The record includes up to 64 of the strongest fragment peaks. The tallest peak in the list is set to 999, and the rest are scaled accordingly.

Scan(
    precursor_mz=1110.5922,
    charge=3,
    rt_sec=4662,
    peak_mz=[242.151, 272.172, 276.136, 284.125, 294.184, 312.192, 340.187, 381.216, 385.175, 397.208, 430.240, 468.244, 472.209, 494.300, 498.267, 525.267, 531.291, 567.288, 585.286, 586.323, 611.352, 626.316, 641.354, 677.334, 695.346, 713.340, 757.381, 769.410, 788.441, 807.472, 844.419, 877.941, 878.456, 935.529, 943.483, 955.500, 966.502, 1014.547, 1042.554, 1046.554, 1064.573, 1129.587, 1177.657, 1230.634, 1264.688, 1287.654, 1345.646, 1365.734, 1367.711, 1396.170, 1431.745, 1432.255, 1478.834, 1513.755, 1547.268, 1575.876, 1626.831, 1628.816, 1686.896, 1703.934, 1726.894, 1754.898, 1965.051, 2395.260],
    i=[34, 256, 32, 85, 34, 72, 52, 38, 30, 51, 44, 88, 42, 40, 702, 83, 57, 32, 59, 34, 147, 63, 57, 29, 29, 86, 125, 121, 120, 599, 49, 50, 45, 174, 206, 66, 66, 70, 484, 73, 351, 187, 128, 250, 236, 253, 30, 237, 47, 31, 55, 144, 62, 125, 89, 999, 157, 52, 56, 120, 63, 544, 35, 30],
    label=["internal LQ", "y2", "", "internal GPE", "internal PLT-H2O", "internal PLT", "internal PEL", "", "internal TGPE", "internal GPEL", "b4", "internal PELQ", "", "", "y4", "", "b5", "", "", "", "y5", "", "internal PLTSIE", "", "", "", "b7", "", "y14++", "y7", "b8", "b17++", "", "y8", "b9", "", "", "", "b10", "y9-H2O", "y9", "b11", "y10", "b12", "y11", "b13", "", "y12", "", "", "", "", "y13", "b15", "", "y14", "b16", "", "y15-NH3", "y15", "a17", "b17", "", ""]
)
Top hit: SSVRTPESVVSTGPELQPLTSIEQPVIPEPR - 99%
Modified residues: none
Formula: C145H241N39O50
Monoisotopic mass: 3328.7514 Da
Matched intensity: 84%
Backbone bonds with an ion: 22 of 30
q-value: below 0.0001
Protein match: Mediator of DNA damage checkpoint protein 1 (Mdc1, Q5PSV9)
Residues: 1169-1199
Species: Mus musculus
Neutral mass: 3328.755 Da

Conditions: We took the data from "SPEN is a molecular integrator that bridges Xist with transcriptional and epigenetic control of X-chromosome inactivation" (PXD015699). Organism: Mus musculus. Conditions of this sample: material: nuclear extract; extract: GFP-trap immunoprecipitate. Digest: trypsin. Acquisition: HCD on Q Exactive HF-X.